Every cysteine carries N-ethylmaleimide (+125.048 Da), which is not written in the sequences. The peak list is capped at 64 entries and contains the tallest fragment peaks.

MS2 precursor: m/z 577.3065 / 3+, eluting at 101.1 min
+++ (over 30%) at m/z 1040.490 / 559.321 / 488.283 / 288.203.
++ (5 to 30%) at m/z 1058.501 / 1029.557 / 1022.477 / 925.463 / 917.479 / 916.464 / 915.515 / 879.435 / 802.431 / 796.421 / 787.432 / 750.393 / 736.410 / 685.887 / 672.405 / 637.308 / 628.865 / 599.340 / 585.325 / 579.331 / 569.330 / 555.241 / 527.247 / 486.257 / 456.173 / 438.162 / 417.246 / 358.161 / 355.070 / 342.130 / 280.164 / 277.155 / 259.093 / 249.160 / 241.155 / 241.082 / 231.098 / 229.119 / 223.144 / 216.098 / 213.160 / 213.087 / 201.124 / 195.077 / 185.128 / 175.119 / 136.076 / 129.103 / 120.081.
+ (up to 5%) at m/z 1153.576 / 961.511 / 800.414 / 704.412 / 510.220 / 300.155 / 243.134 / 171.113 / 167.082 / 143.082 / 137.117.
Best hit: EETNVKLEDLAAEIR
Posterior probability: 99%
Also possible: n/a
Modifications: none; Calculated monoisotopic mass: 1728.8894 Da; Cleavages seen: 12 of 14; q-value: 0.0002; Organism: Drosophila melanogaster; Neutral mass: 1728.898 Da; Residues whose order the peaks leave open: L7-E8
Ions assigned:
  143.082 int(AA)
  175.119 y1
  185.128 int(LA)
  201.124 int(DL-CO)
  216.098 int(TN)
  229.119 int(DL)
  231.098 a2
  241.082 b2-H2O
  243.134 int(LE)
  259.093 b2
  280.164 y5++
  288.203 y2
  300.155 int(DLA)
  342.130 b3-H2O
  358.161 int(LED)
  417.246 y3
  456.173 b4-H2O
  486.257 int(KLED)
  488.283 y4
  555.241 b5-H2O
  559.321 y5
  579.331 y10++
  628.865 y11++
  672.405 y6
  685.887 y12++
  736.410 y13++
  787.432 y7
  796.421 b7-H2O
  925.463 b8-H2O
  1029.557 y9
  1040.490 b9-H2O
  1058.501 b9
  1153.576 b10-H2O

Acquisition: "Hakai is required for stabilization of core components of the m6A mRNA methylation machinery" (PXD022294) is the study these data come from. Source organism: Drosophila melanogaster. Recorded for this sample: strain: S2R+; material: cells; silac mix: Hakai knockdown (heavy) vs lacZ control knockdown (light), forward. Protein cleavage by trypsin. The measurements used Q Exactive Plus as the mass spectrometer and HCD for fragmentation.